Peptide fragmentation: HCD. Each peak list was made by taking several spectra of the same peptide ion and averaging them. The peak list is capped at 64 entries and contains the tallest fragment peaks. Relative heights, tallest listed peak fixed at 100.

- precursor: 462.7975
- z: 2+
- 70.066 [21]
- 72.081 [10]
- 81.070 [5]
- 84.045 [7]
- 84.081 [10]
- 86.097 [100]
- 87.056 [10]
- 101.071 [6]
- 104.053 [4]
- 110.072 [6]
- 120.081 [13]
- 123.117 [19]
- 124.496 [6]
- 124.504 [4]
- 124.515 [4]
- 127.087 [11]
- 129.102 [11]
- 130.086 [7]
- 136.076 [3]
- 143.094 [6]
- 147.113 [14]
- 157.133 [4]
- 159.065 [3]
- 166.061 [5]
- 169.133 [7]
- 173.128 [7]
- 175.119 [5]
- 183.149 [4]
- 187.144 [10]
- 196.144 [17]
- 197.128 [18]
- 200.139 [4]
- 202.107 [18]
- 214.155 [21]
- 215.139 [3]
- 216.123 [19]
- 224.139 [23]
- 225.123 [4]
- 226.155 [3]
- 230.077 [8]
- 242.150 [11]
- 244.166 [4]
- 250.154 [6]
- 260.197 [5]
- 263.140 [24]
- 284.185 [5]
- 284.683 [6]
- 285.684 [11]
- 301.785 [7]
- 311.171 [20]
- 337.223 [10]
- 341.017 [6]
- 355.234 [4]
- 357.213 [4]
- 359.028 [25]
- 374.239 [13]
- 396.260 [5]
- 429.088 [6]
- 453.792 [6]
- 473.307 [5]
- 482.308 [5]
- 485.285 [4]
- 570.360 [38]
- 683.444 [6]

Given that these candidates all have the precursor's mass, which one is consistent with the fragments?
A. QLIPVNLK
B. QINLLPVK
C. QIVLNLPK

Option A. The counts of b and y ions that match are 9 for A, 3 for B and 4 for C.

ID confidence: secure, 99%
Fragment ions: 70.066 -> immonium P | 72.081 -> immonium V | 84.045 -> immonium Q-NH3 | 84.081 -> immonium K-NH3 | 86.097 -> immonium L/I | 87.056 -> immonium N | 101.071 -> a1 | 129.102 -> y1-H2O | 130.086 -> y1-NH3 | 147.113 -> y1 | 169.133 -> internal PV-CO | 197.128 -> internal PV | 214.155 -> a2 | 224.139 -> b2-H2O | 225.123 -> b2-NH3 | 242.150 -> b2 | 260.197 -> y2 | 285.684 -> y5^2 | 311.171 -> internal PVN | 337.223 -> b3-H2O | 355.234 -> b3 | 357.213 -> y3-NH3 | 374.239 -> y3 | 453.792 -> precursor-H2O^2 | 473.307 -> y4 | 570.360 -> y5 | 683.444 -> y6